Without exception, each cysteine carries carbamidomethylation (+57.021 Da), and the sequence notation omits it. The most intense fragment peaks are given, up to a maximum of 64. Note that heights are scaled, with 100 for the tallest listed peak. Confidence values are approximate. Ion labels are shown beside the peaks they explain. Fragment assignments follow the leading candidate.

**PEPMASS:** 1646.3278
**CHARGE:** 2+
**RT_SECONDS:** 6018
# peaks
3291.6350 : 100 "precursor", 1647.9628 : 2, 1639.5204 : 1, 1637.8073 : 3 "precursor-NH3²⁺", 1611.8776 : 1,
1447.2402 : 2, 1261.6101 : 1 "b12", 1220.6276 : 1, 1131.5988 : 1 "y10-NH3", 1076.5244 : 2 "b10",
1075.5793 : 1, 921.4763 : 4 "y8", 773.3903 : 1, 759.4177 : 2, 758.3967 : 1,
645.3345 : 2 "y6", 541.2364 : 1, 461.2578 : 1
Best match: GNIDGTILEYNAVLGALDNEANIYLNADGLR
Estimated probability: 0.60
Lower-ranked matches: none found

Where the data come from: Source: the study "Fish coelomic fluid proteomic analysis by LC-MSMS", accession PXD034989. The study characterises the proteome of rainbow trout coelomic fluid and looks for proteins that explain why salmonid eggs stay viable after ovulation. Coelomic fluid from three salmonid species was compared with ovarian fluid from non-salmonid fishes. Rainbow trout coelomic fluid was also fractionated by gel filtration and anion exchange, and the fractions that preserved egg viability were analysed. The enzyme used for digestion was trypsin. Instrument of acquisition: timsTOF Pro.